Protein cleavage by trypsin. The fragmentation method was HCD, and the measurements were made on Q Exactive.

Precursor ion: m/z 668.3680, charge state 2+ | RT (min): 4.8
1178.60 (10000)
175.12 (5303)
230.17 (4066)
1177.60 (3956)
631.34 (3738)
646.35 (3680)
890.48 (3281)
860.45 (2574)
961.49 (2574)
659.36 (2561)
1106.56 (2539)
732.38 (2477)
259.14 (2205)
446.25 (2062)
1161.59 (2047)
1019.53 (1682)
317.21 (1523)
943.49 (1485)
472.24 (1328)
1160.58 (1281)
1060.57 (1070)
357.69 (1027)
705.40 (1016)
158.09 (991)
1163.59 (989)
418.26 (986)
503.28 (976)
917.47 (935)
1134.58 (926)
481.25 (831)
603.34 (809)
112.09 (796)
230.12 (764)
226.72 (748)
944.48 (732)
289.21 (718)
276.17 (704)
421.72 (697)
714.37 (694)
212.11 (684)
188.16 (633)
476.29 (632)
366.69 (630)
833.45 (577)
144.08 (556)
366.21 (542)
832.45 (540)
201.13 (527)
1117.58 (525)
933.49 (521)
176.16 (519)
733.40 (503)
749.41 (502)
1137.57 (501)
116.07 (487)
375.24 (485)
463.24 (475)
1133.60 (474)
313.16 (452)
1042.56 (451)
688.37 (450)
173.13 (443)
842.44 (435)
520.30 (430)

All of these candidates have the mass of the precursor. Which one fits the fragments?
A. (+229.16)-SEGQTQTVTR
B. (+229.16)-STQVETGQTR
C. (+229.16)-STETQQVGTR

Choice A, (+229.16)-SEGQTQTVTR. b and y ions matched: 16 for A, 7 for B and 8 for C.

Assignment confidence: firm, 99%
Fragment assignments:
112.09  immonium R-NH3
158.09  y1-NH3
173.13  internal TV-CO
175.12  y1
201.13  internal TV
212.11  internal QT-H2O
230.12  internal QT
230.17  cleaved tag
259.14  y2-NH3
276.17  y2
289.21  a1
317.21  b1
375.24  y3
418.26  a2
446.25  b2
476.29  y4
503.28  b3
603.34  a4
631.34  b4
659.36  p-H2O++
688.37  y6-NH3
705.40  y6
714.37  b5-H2O
732.38  b5
733.40  b5 M+1
832.45  a6
833.45  y7
842.44  b6-H2O
860.45  b6
890.48  y8
933.49  a7
943.49  b7-H2O
944.48  b7-NH3
961.49  b7
1019.53  y9
1042.56  b8-H2O
1060.57  b8